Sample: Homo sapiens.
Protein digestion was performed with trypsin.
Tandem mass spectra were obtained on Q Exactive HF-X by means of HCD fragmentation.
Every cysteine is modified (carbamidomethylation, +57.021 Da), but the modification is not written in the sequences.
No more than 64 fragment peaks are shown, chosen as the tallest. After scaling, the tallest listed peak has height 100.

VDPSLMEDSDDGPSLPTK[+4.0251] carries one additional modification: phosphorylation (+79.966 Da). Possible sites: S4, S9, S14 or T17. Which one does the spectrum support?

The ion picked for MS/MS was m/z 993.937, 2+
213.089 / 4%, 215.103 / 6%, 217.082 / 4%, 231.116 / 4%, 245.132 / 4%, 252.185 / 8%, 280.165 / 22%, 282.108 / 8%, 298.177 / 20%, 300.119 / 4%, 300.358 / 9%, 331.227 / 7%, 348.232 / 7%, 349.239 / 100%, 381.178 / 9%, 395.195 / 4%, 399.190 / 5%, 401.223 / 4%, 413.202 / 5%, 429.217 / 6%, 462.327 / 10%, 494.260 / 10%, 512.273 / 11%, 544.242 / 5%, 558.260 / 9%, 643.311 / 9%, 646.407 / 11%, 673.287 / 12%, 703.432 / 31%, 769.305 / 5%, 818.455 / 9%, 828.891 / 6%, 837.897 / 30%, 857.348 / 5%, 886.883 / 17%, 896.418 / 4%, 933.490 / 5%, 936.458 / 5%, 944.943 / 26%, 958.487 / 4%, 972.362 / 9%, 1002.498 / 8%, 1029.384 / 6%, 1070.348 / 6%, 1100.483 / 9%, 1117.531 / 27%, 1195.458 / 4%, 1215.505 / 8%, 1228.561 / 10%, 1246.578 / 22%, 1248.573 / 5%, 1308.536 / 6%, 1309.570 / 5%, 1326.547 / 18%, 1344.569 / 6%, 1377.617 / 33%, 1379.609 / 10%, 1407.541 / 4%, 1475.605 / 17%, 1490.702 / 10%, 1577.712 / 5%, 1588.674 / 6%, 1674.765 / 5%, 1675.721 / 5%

With the modification at S9, the peptide reads VDPSLMEDS[+79.9663]DDGPSLPTK[+4.0251]. For b5 at 512.273, y10 at 1100.483 and y13 at 1475.605, S9 gives a match and placement on S4 gives none. Ion evidence (y6 at 646.407, y7 at 703.432 and y8 at 818.455) fits S9, not S14. y3 at 349.239, y6 at 646.407 and y7 at 703.432 can be matched with the modification on S9, but not with it on T17.

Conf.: high
Explained peaks: 213.089 internal DP, 215.103 b2, 245.132 internal LM, 252.185 y2, 280.165 internal PSL-H2O, 282.108 internal DPS-H2O, 298.177 internal PSL, 300.119 internal DPS, 331.227 y3-H2O, 349.239 y3, 381.178 b4-H2O, 399.190 b4, 413.202 internal DPSL, 429.217 internal PSLM, 462.327 y4, 494.260 b5-H2O, 512.273 b5, 558.260 internal PSLME, 643.311 b6, 646.407 y6, 673.287 internal PSLMED, 703.432 y7, 818.455 y8, 837.897 y16-H3PO4^2, 886.883 y16^2, 933.490 y9, 944.943 parent-H3PO4^2, 1002.498 y10-H3PO4, 1100.483 y10, 1117.531 y11-H3PO4, 1215.505 y11, 1246.578 y12-H3PO4, 1326.547 y12-H2O, 1344.569 y12, 1377.617 y13-H3PO4, 1475.605 y13, 1490.702 y14-H3PO4, 1577.712 y15-H3PO4, 1588.674 y14, 1674.765 y16-H3PO4, 1675.721 y15